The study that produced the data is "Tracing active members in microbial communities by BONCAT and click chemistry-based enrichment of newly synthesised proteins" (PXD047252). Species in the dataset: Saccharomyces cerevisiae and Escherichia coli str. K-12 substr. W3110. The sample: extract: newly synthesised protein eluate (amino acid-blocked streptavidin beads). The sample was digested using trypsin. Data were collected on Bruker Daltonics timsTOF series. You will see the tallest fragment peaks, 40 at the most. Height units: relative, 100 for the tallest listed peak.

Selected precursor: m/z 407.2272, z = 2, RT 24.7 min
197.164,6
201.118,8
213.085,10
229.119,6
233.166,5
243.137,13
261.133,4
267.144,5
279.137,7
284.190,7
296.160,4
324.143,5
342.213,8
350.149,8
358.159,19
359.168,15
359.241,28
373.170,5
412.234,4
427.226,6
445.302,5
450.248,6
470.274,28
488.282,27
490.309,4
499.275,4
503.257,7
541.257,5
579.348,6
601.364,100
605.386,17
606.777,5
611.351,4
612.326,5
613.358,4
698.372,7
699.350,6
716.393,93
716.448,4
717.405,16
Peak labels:
- b2, 213.085
- internal DL, 229.119
- y3-17, 342.213
- internal DLE, 358.159
- y3, 359.241
- y4-18, 470.274
- y4, 488.282
- y5, 601.364
- y6-18, 698.372
- y6, 716.393
Match: PDLELAR
Certainty: confident
PTMs: none | Chemical formula: C35H60N10O12 | Error: +0.8 ppm | Backbone bonds with an ion: 4 of 6 | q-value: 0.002 | Observed mass: 812.440 Da | Residues whose order the peaks leave open: L5-R7